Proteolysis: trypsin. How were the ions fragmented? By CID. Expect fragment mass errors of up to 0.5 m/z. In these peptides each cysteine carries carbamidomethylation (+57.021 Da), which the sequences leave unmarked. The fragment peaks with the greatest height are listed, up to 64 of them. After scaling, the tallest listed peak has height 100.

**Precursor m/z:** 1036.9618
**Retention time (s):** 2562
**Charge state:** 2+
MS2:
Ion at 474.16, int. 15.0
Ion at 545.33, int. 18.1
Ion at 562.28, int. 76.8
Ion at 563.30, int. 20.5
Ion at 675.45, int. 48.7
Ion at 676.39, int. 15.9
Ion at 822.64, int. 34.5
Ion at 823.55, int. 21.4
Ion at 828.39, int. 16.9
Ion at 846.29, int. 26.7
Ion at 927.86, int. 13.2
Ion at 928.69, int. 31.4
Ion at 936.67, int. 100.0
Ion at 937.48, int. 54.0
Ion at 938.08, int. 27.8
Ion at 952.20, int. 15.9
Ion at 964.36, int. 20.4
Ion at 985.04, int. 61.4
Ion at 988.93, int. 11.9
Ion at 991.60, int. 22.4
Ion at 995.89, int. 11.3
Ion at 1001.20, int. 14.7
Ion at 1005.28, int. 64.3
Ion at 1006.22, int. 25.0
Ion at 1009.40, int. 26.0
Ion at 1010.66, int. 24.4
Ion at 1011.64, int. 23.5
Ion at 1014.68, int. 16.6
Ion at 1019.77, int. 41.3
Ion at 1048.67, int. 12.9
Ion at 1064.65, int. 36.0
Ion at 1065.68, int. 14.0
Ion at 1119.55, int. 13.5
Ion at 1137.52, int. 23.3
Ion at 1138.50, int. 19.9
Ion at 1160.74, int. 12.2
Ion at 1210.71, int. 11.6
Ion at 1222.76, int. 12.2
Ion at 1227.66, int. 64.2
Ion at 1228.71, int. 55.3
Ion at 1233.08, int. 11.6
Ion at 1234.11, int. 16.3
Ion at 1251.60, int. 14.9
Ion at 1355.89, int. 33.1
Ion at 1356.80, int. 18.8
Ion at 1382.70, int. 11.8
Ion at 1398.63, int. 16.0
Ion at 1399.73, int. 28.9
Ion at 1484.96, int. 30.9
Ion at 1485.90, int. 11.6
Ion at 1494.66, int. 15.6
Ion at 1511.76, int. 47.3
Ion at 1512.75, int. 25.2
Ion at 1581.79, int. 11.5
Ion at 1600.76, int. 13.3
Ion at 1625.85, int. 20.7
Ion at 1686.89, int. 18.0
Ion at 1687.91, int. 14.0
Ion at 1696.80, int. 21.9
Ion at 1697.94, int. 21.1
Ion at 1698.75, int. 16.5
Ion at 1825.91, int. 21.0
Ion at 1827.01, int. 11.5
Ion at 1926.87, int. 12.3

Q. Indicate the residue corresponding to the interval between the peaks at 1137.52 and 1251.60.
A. The interval measures 114.08 and matches asparagine (N), residue mass 114.04.

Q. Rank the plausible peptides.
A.
1. AEWSDEQYQNFINAETK 99%

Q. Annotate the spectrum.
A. b4+ (474.16) | y5-NH3+ (545.33) | y5+ (562.28) | y5+ 13C (563.30) | y6+ (675.45) | y6+ 13C (676.39) | y7+ (822.64) | y7+ 13C (823.55) | b7-H2O+ (828.39) | b7+ (846.29) | y8+ (936.67) | y8+ 13C (937.48) | b8-H2O+ (991.60) | b8+ (1009.40) | y9+ (1064.65) | y9+ 13C (1065.68) | b9-H2O+ (1119.55) | b9+ (1137.52) | b9+ 13C (1138.50) | y10-NH3+ (1210.71) | y10+ (1227.66) | y10+ 13C (1228.71) | b10+ (1251.60) | y11+ (1355.89) | y11+ 13C (1356.80) | b11+ (1398.63) | y12+ (1484.96) | y12+ 13C (1485.90) | b12-NH3+ (1494.66) | b12+ (1511.76) | b12+ 13C (1512.75) | y13-H2O+ (1581.79) | b13+ (1625.85) | y14+ (1686.89) | y14+ 13C (1687.91) | b14+ (1696.80) | b14+ 13C (1697.94) | b15+ (1825.91) | b15+ 13C (1827.01) | b16+ (1926.87)